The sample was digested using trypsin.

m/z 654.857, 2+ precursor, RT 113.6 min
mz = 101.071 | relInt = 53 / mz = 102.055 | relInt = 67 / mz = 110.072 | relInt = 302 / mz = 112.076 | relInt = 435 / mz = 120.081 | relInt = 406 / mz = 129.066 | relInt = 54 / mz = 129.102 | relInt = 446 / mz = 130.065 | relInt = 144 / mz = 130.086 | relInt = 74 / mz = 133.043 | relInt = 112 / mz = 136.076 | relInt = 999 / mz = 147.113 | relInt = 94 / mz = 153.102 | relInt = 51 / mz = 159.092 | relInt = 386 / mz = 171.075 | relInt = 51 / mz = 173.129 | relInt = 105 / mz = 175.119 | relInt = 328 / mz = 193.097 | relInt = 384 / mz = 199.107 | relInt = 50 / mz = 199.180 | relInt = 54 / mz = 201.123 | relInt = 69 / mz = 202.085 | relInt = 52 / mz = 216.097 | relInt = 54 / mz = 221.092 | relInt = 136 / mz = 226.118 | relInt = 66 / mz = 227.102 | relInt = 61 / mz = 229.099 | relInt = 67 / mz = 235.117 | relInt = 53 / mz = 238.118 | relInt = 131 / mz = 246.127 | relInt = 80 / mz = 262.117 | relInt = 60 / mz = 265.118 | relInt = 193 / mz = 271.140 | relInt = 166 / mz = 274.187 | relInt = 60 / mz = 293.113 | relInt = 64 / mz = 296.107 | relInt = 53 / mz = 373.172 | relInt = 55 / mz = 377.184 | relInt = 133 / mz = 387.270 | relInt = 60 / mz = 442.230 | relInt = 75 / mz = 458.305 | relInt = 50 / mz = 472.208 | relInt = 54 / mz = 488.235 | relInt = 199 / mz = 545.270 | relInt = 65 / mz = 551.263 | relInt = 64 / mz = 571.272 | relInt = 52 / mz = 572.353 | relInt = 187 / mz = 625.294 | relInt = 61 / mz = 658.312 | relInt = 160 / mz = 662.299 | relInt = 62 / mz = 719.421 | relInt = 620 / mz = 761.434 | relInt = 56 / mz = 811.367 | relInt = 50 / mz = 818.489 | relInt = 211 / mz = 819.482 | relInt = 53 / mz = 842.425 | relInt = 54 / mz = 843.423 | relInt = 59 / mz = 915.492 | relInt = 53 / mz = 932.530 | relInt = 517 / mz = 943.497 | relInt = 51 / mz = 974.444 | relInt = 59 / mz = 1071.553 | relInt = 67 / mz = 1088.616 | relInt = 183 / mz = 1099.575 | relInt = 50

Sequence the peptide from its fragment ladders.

Converting the precursor at m/z 654.857 (2+) to neutral mass gives 1307.699 Da.

In the y series, reading runs from the C-terminus and begins at water plus a proton (19.018):
y1 175.119: +156.101 = R
y2 274.187: +99.068 = V
y3 387.270: +113.083 = L/I
y4 458.305: +71.035 = A
y5 572.353: +114.048 = N
y6 719.421: +147.068 = F
y7 818.489: +99.068 = V
y8 932.530: +114.041 = N
y 1088.616: +156.086 = a mass that would fit R, or G + V
Beyond the last y ion, up to the whole peptide (MH+): 220.09 = a mass that would fit G + Y

Reading the b ions from the N-terminus, with a proton (1.007) as the start:
b2 221.092: +220.085 = a mass that would fit G + Y
b 377.184: +156.092 = a mass that would fit R, or G + V

So far the sequence reads <220.085><156.092>NVFNALVR, with masses in place of the unread parts. L stands for leucine or isoleucine, which have the same mass.

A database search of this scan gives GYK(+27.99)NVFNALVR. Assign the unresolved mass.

220.085: GY, 220.085 by calculation
156.092: K(+27.99), 156.090 by calculation
Its calculated mass is 1307.699 Da, and the precursor gives 1307.699.

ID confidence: very likely, 90%
Ion assignments: 175.119 y1 +R | 274.187 y2 +V | 387.270 y3 +L | 458.305 y4 +A | 572.353 y5 +N | 719.421 y6 +F | 818.489 y7 +V | 932.530 y8 +N | 1088.616 y9 +K(+27.99) | 221.092 b2 +GY | 377.184 b3 +K(+27.99) | 915.492 y8-NH3 | 193.097 a2 | 262.117 int FN | 271.140 int K(+27.99)N | 120.081 Imm-F | 136.076 Imm-Y